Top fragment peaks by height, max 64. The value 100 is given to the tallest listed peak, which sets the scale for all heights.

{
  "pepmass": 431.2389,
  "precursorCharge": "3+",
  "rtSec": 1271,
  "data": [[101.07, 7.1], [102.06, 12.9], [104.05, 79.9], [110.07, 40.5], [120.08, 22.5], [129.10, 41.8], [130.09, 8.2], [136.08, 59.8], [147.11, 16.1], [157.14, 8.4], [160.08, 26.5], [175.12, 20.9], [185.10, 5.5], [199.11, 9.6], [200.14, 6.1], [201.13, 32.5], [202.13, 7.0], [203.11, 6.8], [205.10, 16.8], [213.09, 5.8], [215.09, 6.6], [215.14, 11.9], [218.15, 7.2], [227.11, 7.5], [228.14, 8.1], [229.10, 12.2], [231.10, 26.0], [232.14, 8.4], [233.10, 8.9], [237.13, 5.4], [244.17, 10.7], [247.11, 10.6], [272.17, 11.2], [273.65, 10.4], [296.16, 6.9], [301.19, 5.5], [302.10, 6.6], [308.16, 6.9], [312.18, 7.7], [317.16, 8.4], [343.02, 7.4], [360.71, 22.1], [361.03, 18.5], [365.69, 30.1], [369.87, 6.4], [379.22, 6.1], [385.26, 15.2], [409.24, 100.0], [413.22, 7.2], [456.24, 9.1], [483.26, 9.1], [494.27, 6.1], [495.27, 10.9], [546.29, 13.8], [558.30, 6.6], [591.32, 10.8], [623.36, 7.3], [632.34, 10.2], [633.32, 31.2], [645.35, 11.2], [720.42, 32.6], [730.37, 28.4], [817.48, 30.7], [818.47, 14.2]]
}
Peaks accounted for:
175.12  y1 +R
385.26  y3 +PI
720.42  y6 +PTH
360.71  y6^2+
817.48  y7 +P
409.24  y7^2+
233.10  b2 +MT
215.09  b2-H2O
205.10  a2
296.16  int. PPT
102.06  immonium E
104.05  immonium M
110.07  immonium H
Call: MTELPPTHPIR
Estimated confidence: near certain, 99%
Competing matches: none close
Modified residues: none
Calculated monoisotopic mass: 1290.6754 Da
Error: +15.0 ppm
Explained intensity: 37%
Cleavages seen: 5 of 10
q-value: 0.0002
Specificity: one end was not made by the enzyme
Stretches of unproven order: M1-T2, E3-L4, P6-H8, P9-I10

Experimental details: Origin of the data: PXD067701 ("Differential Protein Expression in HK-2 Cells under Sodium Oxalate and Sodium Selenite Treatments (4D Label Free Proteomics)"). The sample was prepared from Homo sapiens. Proteolysis was carried out with trypsin. MS/MS on Q Exactive, fragmentation by HCD.